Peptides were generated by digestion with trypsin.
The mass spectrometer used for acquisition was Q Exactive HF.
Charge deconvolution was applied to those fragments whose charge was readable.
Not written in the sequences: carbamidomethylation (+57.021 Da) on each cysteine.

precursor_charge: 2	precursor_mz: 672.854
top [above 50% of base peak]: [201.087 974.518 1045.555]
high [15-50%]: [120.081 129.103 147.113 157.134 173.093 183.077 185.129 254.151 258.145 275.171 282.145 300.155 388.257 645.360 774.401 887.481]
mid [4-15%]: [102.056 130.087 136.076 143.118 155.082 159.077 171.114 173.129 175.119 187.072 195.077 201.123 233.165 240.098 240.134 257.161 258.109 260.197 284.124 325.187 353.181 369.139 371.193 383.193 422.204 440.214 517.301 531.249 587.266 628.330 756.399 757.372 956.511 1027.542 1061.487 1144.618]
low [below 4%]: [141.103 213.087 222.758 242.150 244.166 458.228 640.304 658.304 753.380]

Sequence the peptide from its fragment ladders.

The 2+ precursor at m/z 672.854 corresponds to a neutral mass of 1343.693 Da.

y ions, from the C-terminus, starting at water plus a proton (19.018):
y1 147.113: +128.095 = K
y2 275.171: +128.058 = Q
y3 388.257: +113.086 = L/I
y4 517.301: +129.044 = E
y5 645.360: +128.059 = Q
y6 774.401: +129.041 = E
y7 887.481: +113.080 = L/I
y8 974.518: +87.037 = S
y9 1045.555: +71.037 = A
y10 1144.618: +99.063 = V
Final y -> MH+: 200.08 = possibly A + E

b-ion ladder, read starting at the N-terminus, from a single proton (1.007):
b2 201.087: +200.080 = possibly A + E
b3 300.155: +99.068 = V
b4 371.193: +71.038 = A
b5 458.228: +87.035 = S

Sequence with mass gaps: <gap 200.080>VASLEQELQK. Each L may be isoleucine.

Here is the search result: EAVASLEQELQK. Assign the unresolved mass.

200.080 Da is EA, whose residues add up to 200.080.
The whole peptide comes to 1343.693 Da, against 1343.693 measured.

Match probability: 99%
Fragment matches:
  102.056 a1
  129.103 y1-H2O
  130.087 y1-NH3
  143.118 int(AV-CO)
  147.113 y1
  159.077 int(AS)
  171.114 int(AV)
  173.093 a2
  173.129 int(SL-CO)
  183.077 b2-H2O
  201.087 b2
  201.123 int(SL)
  240.098 int(EQ-H2O)
  242.150 int(LQ)
  257.161 y2-H2O
  258.109 int(EQ)
  258.145 y2-NH3
  275.171 y2
  282.145 b3-H2O
  300.155 b3
  353.181 b4-H2O
  371.193 b4
  388.257 y3
  440.214 b5-H2O
  458.228 b5
  517.301 y4
  628.330 y5-NH3
  645.360 y5
  756.399 y6-H2O
  757.372 y6-NH3
  774.401 y6
  887.481 y7
  956.511 y8-H2O
  974.518 y8
  1027.542 y9-H2O
  1045.555 y9
  1144.618 y10